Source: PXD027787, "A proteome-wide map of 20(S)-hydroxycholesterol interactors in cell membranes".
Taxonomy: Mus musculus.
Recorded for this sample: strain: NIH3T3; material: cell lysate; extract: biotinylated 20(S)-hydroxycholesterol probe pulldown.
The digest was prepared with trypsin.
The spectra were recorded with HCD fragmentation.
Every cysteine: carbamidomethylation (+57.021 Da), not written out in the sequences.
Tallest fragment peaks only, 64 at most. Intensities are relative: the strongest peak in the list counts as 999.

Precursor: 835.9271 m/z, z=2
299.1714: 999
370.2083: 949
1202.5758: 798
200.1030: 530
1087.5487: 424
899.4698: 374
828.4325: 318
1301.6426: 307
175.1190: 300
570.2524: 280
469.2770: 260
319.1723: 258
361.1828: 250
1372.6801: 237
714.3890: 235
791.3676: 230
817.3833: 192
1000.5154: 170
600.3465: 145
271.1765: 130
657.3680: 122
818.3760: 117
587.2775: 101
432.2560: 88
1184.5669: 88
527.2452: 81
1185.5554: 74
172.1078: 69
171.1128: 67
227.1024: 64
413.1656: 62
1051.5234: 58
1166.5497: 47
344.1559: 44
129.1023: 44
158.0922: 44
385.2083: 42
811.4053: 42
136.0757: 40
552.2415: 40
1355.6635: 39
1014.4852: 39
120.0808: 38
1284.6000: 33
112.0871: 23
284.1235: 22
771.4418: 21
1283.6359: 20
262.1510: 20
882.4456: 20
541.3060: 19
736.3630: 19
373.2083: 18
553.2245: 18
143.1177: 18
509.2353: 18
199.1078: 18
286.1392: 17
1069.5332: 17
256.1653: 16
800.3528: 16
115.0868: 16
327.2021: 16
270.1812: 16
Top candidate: [Carbamyl]-GVVAVDSTANGGPALGSR (confidence 0.90)
Elemental formula: C68H115N23O26
Share of listed intensity explained: 80%
Bonds covered: 15 of 17
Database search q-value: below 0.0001
Protein's organism: Mus musculus
Interpreted peaks: imm(R-17) (112.0871) | int(VA-28) (143.1177) | y1-17 (158.0922) | int(VA) (171.1128) | a2 (172.1078) | y1 (175.1190) | b2 (200.1030) | y2 (262.1510) | int(VVA) (270.1812) | a3 (271.1765) | int(AVD) (286.1392) | b3 (299.1714) | y3 (319.1723) | int(TANG) (344.1559) | b4 (370.2083) | int(VAVD) (385.2083) | y4 (432.2560) | b5 (469.2770) | y6 (600.3465) | y7 (657.3680) | y8 (714.3890) | y9-17 (811.4053) | y9 (828.4325) | y10-17 (882.4456) | y10 (899.4698) | y11 (1000.5154) | b11 (1014.4852) | y12-18 (1069.5332) | y12 (1087.5487) | y13-18 (1184.5669) | y13-17 (1185.5554) | y13 (1202.5758) | y14-18 (1283.6359) | y14 (1301.6426) | y15-17 (1355.6635) | y15 (1372.6801)